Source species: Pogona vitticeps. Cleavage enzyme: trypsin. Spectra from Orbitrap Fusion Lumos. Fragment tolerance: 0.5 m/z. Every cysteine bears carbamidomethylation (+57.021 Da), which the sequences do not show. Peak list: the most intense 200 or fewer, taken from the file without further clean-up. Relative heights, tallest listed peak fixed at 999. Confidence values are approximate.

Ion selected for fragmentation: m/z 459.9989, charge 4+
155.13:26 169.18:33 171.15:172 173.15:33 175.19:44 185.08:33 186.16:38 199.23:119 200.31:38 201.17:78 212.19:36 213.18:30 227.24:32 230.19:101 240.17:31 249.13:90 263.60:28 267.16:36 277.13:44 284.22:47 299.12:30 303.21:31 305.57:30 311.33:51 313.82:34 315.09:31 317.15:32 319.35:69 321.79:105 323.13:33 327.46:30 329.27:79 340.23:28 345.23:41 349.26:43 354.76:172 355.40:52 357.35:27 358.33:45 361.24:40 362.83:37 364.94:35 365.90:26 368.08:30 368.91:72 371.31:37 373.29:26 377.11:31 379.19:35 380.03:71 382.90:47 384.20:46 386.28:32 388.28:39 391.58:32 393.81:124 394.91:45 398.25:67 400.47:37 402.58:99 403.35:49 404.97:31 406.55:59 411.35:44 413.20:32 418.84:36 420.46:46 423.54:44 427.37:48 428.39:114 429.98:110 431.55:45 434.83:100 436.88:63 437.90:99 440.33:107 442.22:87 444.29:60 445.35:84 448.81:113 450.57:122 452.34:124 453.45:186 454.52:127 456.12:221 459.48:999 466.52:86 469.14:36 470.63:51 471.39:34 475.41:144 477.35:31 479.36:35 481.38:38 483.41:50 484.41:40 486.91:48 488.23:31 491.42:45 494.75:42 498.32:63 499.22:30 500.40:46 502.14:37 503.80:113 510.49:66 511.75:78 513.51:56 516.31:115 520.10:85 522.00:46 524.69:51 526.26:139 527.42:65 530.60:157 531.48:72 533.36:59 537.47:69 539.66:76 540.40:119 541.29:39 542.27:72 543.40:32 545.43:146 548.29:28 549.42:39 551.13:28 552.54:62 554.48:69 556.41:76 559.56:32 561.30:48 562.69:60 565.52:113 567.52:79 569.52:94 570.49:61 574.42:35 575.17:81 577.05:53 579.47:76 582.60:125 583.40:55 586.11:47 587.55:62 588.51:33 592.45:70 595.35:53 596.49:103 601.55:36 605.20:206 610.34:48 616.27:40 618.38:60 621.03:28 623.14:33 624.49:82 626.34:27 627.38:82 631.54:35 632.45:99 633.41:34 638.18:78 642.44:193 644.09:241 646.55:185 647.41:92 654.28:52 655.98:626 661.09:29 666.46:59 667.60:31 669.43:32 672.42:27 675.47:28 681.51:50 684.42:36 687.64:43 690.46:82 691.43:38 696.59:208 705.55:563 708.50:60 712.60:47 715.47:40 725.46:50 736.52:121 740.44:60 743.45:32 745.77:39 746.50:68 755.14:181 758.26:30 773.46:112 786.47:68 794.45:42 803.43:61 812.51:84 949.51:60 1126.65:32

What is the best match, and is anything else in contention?
TKVVVTMEHSAKGNAHK (99%)

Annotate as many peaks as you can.
284.22 (y2+), 355.40 (y3+), 526.26 (y5+), 654.28 (y6+), 725.46 (y7+), 812.51 (y8+), 949.51 (y9+), 475.41 (y9++), 605.20 (y11++), 655.98 (y12++), 705.55 (y13++), 755.14 (y14++), 230.19 (b2+), 329.27 (b3+), 428.39 (b4+), 513.51 (b9++), 592.45 (b11++), 696.59 (y13-H2O++)

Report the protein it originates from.
Succinyl-CoA:3-ketoacid-coenzyme A transferase (OXCT1, A0A6J0SSC6), residues 447 to 463.

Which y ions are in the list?
y2, y3, y5, y6, y7, y8, y9, y11, y12, y13 and y14.

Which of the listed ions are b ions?
b2, b3, b4, b9 and b11.

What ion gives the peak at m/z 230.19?
m/z 230.19 is identified as b2+, representing the first 2 residues (TK), charge 1+.